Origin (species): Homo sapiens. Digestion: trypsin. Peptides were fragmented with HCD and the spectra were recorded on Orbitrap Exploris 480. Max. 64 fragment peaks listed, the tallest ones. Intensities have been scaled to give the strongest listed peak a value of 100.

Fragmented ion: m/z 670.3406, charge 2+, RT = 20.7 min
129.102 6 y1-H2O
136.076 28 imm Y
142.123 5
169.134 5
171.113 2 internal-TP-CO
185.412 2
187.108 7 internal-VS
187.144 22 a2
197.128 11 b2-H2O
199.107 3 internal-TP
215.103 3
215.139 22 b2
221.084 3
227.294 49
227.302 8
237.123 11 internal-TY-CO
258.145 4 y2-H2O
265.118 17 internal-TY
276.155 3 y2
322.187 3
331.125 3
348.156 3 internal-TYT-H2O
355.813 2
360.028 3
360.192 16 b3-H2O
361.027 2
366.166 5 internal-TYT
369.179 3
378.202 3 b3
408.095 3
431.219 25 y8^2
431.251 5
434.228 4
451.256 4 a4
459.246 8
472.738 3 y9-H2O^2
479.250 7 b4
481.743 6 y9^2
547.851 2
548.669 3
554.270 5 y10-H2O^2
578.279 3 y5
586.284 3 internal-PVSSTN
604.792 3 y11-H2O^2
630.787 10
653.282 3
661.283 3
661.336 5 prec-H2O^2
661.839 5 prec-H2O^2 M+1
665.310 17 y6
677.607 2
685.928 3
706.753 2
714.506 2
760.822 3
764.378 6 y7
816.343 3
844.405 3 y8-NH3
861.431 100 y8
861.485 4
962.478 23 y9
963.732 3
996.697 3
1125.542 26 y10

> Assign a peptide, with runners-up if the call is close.
- ITYTPVSSTNEK, probability 0.99